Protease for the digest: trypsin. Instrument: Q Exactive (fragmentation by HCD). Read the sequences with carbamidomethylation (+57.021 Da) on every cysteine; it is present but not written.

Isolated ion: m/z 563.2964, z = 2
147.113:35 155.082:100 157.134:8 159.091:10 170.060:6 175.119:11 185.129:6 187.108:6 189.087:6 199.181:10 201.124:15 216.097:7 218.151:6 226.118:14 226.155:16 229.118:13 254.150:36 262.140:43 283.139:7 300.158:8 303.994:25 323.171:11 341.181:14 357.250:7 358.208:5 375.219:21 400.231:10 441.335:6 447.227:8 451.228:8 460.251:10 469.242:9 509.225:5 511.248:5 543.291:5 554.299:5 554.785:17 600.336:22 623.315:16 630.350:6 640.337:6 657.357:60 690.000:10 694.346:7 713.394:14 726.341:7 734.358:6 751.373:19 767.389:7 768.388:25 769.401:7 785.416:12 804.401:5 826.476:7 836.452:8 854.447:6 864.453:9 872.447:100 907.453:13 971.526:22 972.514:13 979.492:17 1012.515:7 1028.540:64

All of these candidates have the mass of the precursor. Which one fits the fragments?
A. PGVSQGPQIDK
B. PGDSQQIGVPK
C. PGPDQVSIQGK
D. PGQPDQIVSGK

The answer is A, PGVSQGPQIDK.

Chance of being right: 99%
Peak labels:
- 147.113: y(1)+
- 155.082: b(2)+
- 187.108: internal VS
- 201.124: internal ID-CO
- 216.097: internal SQ
- 226.118: internal PQ
- 226.155: a(3)+
- 229.118: internal ID
- 254.150: b(3)+
- 262.140: y(2)+
- 283.139: internal QGP
- 323.171: b(4)-H2O+
- 341.181: b(4)+
- 451.228: b(5)-H2O+
- 469.242: b(5)+
- 554.299: p-H2O++
- 554.785: p-NH3++
- 600.336: y(5)+
- 623.315: b(7)+
- 640.337: y(6)-NH3+
- 657.357: y(6)+
- 751.373: b(8)+
- 768.388: y(7)-NH3+
- 785.416: y(7)+
- 864.453: b(9)+
- 872.447: y(8)+
- 979.492: b(10)+
- 1028.540: y(10)+